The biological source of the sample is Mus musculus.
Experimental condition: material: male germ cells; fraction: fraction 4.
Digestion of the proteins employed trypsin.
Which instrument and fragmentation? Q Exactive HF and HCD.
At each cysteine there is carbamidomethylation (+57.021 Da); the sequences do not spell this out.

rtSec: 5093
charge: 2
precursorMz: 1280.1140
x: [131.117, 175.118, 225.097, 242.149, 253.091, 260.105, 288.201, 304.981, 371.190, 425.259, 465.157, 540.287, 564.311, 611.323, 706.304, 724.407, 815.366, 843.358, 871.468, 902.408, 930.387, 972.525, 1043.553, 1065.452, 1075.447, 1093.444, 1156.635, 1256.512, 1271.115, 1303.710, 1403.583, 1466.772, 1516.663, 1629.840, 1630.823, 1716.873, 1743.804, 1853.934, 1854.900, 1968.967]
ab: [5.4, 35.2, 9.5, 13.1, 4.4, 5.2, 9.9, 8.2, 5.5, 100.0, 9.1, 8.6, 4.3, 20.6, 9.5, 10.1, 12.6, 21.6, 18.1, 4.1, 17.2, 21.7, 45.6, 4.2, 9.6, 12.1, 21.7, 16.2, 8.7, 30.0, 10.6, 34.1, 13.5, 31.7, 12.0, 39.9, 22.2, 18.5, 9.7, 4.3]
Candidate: LQEGYDHSYYFIATFIADHIR (99%)
Modified residues: none | Formula: C120H167N29O34 | Calculated monoisotopic mass: 2558.2230 Da | Precursor error: -3.7 ppm | Bonds covered: 18 of 20 | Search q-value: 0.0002 | Taxon: Mus musculus | Residues whose order the peaks leave open: L1-Q2, G4-Y5
Explained peaks:
  175.12 y1
  225.10 internal-HS
  242.15 b2
  253.09 internal-DH
  288.20 y2
  371.19 b3
  425.26 y3
  465.16 internal-EGYD
  540.29 y4
  611.32 y5
  706.30 b6
  724.41 y6
  815.37 a7
  843.36 b7
  871.47 y7
  930.39 b8
  972.53 y8
  1043.55 y9
  1065.45 a9
  1075.45 b9-18
  1093.44 b9
  1156.64 y10
  1256.51 b10
  1271.12 p-18^2+
  1303.71 y11
  1403.58 b11
  1466.77 y12
  1516.66 b12
  1629.84 y13
  1716.87 y14
  1853.93 y15
  1968.97 y16